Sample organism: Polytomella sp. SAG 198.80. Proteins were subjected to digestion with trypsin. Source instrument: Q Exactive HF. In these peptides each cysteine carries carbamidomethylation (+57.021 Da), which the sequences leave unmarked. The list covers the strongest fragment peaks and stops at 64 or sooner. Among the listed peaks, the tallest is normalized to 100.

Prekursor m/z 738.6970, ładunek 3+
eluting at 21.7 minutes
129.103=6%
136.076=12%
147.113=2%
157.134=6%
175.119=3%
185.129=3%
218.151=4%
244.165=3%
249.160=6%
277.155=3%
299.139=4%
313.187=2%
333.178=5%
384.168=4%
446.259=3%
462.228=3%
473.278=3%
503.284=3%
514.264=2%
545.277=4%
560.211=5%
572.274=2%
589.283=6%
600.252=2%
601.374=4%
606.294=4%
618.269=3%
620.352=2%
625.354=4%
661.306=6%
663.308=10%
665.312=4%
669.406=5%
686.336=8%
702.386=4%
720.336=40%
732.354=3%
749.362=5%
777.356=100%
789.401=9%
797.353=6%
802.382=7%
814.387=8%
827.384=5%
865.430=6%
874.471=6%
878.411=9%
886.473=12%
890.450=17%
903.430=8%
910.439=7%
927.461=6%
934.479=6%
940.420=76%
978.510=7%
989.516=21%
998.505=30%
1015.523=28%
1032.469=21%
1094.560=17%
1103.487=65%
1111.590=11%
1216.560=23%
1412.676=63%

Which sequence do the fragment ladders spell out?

Since the precursor at m/z 738.6970 has charge 3+, its neutral mass is 2213.069 Da.

Take water plus a proton (19.018) as the start and read the y series from the C-terminus:
y1 147.113: +128.095 = K
y2 218.151: +71.038 = A
y3 333.178: +115.027 = D
y4 446.259: +113.081 = L/I
y5 606.294: +160.035 = C(+57.02)
y6 663.308: +57.014 = G
y7 720.336: +57.028 = G
y8 777.356: +57.020 = G
y9 940.420: +163.064 = Y
y10 1103.487: +163.067 = Y
y11 1216.560: +113.073 = L/I
y13 1412.676: +196.116 = possibly P + V (order not shown)
What remains between the final y ion and the whole peptide (MH+)? 801.40 = a gap of unknown composition

Beginning at a proton (1.007), read the b ions from the N-terminus:
b2 185.129: +184.122 = possibly A + L/I (order not shown)
b3 313.187: +128.058 = Q
b5 514.264: +201.077 = possibly N + S (order not shown)
b7 802.382: +288.118 = possibly C(+57.02) + K (order not shown)
b9 998.505: +196.123 = possibly P + V (order not shown)
b10 1111.590: +113.085 = L/I

From these steps alone: <gap 184.122>Q<gap 201.077><gap 288.118><gap 196.123>LYYGGGCLDAK. Read L as L or I.

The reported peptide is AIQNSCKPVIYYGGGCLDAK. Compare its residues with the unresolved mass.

- AI: calculated 184.121, observed 184.122
- NS: calculated 201.075, observed 201.077
- C(cam)K: calculated 288.126, observed 288.118
- PV: calculated 196.121, observed 196.123
Whole peptide: calculated 2213.061 Da, measured 2213.069.

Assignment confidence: 0.99
Interpreted peaks:
129.103  y1-H2O
136.076  immonium Y
147.113  y1
157.134  a2
185.129  b2
218.151  y2
249.160  IY-CO internal
277.155  IY internal
313.187  b3
333.178  y3
446.259  y4
473.278  PVIY internal
514.264  b5
606.294  y5
663.308  y6
720.336  y7
777.356  y8
802.382  b7
940.420  y9
998.505  b9
1094.560  b10-NH3
1103.487  y10
1111.590  b10
1216.560  y11
1412.676  y13